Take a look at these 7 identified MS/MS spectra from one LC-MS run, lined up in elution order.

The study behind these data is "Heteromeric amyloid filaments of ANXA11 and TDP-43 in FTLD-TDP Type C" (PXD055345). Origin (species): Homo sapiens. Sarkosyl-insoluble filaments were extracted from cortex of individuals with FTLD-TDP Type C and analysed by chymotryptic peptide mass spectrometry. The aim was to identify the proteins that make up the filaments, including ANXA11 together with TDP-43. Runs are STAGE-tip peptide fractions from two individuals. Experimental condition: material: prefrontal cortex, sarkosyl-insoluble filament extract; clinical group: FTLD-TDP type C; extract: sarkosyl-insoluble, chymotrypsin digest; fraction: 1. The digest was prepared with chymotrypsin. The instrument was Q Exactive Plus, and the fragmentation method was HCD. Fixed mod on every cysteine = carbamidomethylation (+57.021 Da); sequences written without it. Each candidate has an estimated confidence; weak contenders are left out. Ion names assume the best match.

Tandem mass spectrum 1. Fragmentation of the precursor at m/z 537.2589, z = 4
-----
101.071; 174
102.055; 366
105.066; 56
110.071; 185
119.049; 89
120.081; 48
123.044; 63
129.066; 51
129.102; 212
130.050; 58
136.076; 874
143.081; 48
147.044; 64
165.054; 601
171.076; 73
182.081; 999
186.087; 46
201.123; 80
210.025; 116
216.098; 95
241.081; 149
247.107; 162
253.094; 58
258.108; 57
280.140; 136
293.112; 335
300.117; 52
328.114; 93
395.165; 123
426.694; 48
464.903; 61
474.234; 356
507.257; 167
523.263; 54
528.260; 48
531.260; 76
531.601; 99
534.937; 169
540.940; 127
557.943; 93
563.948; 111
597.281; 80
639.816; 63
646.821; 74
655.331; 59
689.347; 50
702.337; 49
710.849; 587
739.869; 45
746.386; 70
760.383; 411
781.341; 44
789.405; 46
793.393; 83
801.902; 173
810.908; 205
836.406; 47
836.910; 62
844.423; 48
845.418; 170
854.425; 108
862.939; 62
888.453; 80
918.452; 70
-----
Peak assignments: y1 +Y 182.081, b2 +AA 143.081, b3 +H 280.140, b4 +D 395.165, b5 +K 523.263, b7 +EE 781.341, b8++ +A 426.694, b11++ +ANR 597.281, b12++ +V 646.821, b13++ +Q 710.849, b13+++ 474.234, b14++ +V 760.383, b14+++ 507.257, b15++ +T 810.908, b15+++ 540.940, b16++ +S 854.425, b17++ +Q 918.452, y2-H2O 293.112, b13-NH3++ 702.337, b15-H2O++ 801.902, b16-H2O++ 845.418, internal AN 186.087, internal VT 201.123, internal SQ 216.098, internal HD 253.094, internal QE 258.108, imm Q 101.071, imm E 102.055, imm H 110.071, imm Y 136.076
Suggested sequence: AAHDKEEAANRVQVTSQEY
Est. probability: 99%

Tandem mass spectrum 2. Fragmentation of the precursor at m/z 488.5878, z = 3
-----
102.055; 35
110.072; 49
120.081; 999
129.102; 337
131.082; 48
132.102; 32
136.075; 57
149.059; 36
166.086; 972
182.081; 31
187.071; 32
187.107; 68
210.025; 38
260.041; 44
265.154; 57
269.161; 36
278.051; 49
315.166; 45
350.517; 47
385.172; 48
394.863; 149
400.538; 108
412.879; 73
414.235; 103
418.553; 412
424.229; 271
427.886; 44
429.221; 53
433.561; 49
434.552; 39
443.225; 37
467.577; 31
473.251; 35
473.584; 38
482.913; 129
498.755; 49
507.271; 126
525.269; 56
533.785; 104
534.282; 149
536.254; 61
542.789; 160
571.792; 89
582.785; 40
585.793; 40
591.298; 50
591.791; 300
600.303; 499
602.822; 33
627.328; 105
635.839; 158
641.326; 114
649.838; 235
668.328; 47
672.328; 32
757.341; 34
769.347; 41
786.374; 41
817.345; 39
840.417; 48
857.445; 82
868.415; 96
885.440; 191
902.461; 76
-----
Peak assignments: y1 +F 166.086, y2 +V 265.154, y11++ 668.328, b5 672.328, b6 +N 786.374, b7 +V 885.440, b7++ 443.225, b8++ +K 507.271, b9++ +A 542.789, b10++ +D 600.303, b11++ +V 649.838, b6-NH3 769.347, b6-NH3++ 385.172, b7-NH3 868.415, b8-NH3++ 498.755, b9-H2O++ 533.785, b9-NH3++ 534.282, b10-H2O++ 591.298, b10-NH3++ 591.791, b11-NH3++ 641.326, a7 857.445, p-NH3+++ 482.913, internal AD 187.071, internal KAD 315.166, internal VKAD 414.235, imm E 102.055, imm F 120.081
Suggested sequence: KEREENVKADVF
Est. probability: 99%

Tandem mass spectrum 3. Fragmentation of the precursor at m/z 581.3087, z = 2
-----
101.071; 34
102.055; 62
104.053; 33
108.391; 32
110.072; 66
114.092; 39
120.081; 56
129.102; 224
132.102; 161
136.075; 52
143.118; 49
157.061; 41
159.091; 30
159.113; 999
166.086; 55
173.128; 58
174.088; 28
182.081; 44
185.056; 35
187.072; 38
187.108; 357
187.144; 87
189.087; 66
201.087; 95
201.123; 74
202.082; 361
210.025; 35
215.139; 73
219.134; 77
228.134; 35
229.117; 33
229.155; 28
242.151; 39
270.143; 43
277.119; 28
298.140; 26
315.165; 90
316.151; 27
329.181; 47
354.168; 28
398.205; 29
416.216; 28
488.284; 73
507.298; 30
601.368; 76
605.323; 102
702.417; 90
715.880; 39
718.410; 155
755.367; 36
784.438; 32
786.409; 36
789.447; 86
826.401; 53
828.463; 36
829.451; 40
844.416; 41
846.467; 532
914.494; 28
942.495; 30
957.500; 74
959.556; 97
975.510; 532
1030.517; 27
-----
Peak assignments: y1 +L 132.102, y4 +REA 488.284, y5 +L 601.368, y6 +T 702.417, y7 +S 789.447, y8 +G 846.467, y9 +E 975.510, b2 +SV 187.108, b3 +E 316.151, b10 1030.517, y1-H2O 114.092, y8-H2O 828.463, y9-H2O 957.500, b3-H2O 298.140, a2 159.113, internal EG 187.072, internal TL-CO 187.144, internal ST 189.087, internal EA 201.087, internal VE-CO 201.123, internal TL 215.139, internal VE 229.117, imm E 102.055
Suggested sequence: SVEGSTLREAL
Est. probability: 99%

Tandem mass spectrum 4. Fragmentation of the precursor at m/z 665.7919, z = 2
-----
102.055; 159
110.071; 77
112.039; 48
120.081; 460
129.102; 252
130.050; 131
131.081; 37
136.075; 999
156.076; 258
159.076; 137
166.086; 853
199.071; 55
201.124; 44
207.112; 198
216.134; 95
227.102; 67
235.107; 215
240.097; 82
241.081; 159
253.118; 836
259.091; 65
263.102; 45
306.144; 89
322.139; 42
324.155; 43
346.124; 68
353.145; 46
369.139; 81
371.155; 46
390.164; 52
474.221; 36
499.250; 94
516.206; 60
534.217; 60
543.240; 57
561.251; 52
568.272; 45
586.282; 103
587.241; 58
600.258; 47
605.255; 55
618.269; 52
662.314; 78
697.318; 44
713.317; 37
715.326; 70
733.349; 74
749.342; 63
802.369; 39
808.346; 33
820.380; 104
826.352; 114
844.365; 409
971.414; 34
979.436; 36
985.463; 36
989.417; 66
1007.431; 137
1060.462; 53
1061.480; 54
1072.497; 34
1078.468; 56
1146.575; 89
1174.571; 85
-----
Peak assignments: y1 +F 166.086, y2 +S 253.118, y3 +A 324.155, y6 +PEY 713.317, y9 +KSG 985.463, y10 +S 1072.497, b1 +[+42.0106]-S 130.050, b2 +E 259.091, b3 +S 346.124, b4 +K 474.221, b5 +S 561.251, b6 +G 618.269, b7 +P 715.326, b8 +E 844.365, b9 +Y 1007.431, b10 +A 1078.468, y2-H2O 235.107, y3-H2O 306.144, b2-H2O 241.081, b5-H2O 543.240, b6-H2O 600.258, b7-H2O 697.318, b8-H2O 826.352, b9-H2O 989.417, b10-H2O 1060.462, a1 102.055, a9 979.436, internal AS-CO 131.081, internal AS 159.076, internal SK 216.134, internal PE 227.102, internal YAS 322.139, internal SGPE 371.155, internal PEY 390.164, imm F 120.081, imm Y 136.075
Suggested sequence: [+42.0106]-SESKSGPEYASF
Est. probability: 99%

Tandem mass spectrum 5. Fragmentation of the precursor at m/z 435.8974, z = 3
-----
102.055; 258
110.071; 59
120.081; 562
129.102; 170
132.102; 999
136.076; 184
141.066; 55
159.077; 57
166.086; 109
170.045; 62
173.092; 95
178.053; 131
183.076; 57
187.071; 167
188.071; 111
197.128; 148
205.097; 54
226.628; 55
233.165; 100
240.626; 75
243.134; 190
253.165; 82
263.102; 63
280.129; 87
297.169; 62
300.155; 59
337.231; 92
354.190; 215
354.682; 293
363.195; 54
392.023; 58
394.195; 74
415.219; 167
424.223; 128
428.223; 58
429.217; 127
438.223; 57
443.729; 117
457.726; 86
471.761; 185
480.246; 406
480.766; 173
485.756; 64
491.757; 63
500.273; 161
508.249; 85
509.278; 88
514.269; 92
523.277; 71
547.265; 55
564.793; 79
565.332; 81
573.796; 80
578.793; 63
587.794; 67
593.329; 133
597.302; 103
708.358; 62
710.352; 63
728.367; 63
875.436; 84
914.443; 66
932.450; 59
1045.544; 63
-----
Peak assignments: y1 +L 132.102, b6 728.367, b7 +F 875.436, b7++ 438.223, b9 +LG 1045.544, b9++ 523.277, b10++ +E 587.794, y2-H2O 243.134, y3-H2O 300.155, y8-H2O++ 480.246, b2-H2O 183.076, b6-H2O 710.352, b7-H2O++ 429.217, b8-H2O++ 485.756, b9-H2O++ 514.269, b10-H2O++ 578.793, a1 102.055, a2 173.092, internal GE-CO 159.077, internal GE 187.071, internal RNEF 547.265, imm F 120.081
Suggested sequence: EAKRNEFLGEL
Est. probability: 90%

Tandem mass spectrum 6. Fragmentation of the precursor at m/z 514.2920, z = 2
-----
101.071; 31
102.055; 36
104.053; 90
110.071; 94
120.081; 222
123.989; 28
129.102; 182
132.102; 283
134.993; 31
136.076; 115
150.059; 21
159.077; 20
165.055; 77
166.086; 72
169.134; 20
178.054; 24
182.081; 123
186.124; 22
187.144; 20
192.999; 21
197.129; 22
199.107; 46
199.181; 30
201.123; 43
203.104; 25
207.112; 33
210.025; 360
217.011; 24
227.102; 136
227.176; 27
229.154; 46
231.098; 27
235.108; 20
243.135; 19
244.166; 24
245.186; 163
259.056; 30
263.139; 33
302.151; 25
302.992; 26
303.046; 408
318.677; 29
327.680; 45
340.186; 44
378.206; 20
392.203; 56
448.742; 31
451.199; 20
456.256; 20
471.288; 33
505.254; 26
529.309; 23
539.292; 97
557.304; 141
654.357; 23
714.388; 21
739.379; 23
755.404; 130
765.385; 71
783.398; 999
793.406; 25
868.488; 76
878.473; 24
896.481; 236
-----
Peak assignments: y1 +L 132.102, y2 +L 245.186, b4 456.256, b5 +T 557.304, b6 +P 654.357, b6++ 327.680, b7 +E 783.398, b7++ 392.203, b8 +L 896.481, b8++ 448.742, y2-H2O 227.176, b5-H2O 539.292, b6-H2O++ 318.677, b7-H2O 765.385, b8-H2O 878.473, a1 102.055, a2 159.077, a5 529.309, a7 755.404, a8 868.488, internal TP 199.107, internal PE 227.102, internal EL 243.135, internal PEL 340.186
Suggested sequence: EGRITPELL
Est. probability: 99%

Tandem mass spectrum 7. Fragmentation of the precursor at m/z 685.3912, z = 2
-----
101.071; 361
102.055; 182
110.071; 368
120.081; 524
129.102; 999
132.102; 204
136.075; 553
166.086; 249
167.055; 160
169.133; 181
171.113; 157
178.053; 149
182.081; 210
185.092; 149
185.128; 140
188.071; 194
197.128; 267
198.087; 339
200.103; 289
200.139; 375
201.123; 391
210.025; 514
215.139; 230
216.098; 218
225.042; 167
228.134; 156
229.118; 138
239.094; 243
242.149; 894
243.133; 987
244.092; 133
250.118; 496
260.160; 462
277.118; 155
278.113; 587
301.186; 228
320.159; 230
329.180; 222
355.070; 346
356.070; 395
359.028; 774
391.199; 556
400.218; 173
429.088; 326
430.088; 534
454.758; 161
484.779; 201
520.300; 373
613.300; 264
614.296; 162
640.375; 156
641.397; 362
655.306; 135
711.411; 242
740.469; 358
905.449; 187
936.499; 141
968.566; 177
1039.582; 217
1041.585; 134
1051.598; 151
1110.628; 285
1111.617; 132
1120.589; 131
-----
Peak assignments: y1 +L 132.102, y2 +Q 260.160, y11 1041.585, b3 +GSA 216.098, b4 +I 329.180, b5 +A 400.218, b7 +KI 641.397, b8 +V 740.469, b11 +GGN 968.566, b11++ 484.779, b12 +A 1039.582, b12++ 520.300, b13 +A 1110.628, y2-H2O 242.149, y2-NH3 243.133, y7-NH3 613.300, b3-H2O 198.087, a4 301.186, imm Q 101.071
Suggested sequence: GSAIAKIVGGNAAQL
Est. probability: 99%